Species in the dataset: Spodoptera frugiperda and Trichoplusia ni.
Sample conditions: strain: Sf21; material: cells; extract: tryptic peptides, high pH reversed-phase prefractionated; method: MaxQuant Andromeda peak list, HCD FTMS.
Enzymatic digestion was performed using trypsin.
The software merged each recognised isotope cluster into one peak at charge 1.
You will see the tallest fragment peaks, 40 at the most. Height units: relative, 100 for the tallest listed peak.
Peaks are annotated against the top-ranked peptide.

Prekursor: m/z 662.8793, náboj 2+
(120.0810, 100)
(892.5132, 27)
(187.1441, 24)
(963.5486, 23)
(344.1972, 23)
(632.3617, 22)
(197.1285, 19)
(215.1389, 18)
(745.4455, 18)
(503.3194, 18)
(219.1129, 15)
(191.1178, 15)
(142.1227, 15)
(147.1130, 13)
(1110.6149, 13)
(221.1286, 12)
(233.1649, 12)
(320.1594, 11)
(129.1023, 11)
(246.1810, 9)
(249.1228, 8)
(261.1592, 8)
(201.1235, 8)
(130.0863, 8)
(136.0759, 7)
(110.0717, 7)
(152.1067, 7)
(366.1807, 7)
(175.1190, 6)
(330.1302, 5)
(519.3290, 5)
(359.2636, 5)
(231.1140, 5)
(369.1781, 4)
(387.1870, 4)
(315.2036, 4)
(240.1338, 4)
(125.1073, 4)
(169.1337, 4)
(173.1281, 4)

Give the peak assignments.
120.0810 imm(F), 892.5132 y8, 187.1441 a2, 963.5486 y9, 344.1972 b3-H2O, 632.3617 y6, 197.1285 b2-H2O, 215.1389 b2, 745.4455 y7, 503.3194 y5, 219.1129 internal-FA, 191.1178 internal-FA-CO, 147.1130 y1, 1110.6149 y10, 221.1286 internal-TF-CO, 233.1649 internal-FI-CO, 320.1594 internal-TFA, 129.1023 y1-H2O, 246.1810 y2, 249.1228 internal-TF, 261.1592 internal-FI, 201.1235 internal-SL, 130.0863 y1-NH3, 366.1807 internal-FAF, 359.2636 y3, 231.1140 internal-TF-H2O, 387.1870 internal-IEGS, 173.1281 internal-SL-CO

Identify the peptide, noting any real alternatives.
LTFAFIEGSLVK
Confidence in the match: 99%

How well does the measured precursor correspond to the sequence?
theoretical_mz=662.8792; error=+0.2 ppm.

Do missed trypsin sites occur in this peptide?
None.

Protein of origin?
Midasin (LOC118265815, A0A9R0DP61, Spodoptera frugiperda), residues 780 to 791 (not unique: other genes encoding it, 2).